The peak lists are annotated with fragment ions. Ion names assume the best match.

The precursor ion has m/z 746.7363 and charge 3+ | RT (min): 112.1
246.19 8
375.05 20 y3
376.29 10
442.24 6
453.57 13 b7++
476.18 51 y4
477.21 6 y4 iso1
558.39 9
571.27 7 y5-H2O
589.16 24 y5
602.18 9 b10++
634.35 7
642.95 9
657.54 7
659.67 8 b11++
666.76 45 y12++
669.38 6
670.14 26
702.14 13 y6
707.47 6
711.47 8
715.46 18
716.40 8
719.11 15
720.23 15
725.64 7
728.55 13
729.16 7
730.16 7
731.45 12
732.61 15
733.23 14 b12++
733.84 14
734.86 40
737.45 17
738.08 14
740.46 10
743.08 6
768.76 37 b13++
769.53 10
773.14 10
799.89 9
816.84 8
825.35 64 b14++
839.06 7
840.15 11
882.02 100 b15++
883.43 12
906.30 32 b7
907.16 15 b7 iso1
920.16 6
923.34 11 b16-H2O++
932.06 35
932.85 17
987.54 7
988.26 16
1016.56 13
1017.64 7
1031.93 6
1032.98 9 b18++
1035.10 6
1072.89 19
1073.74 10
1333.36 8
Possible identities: {"[TMT6plex]-SGLAGQYPLSDFALLTEAR": "very high, 99%"}
PTMs: a TMT 6/10/11-plex tag on the N-terminus; Elemental formula: C98[13C]4H161N24[15N]O31; Theoretical neutral mass: 2237.1895 Da; Precursor error: -1.1 ppm; Bonds covered: 9 of 18; Observed mass: 2237.187 Da

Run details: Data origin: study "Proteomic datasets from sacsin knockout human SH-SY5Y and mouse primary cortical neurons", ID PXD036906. The sample was prepared from Mus musculus. Cleavage enzyme: trypsin. Fragmented by CID. Fragment tolerance: 0.5 m/z.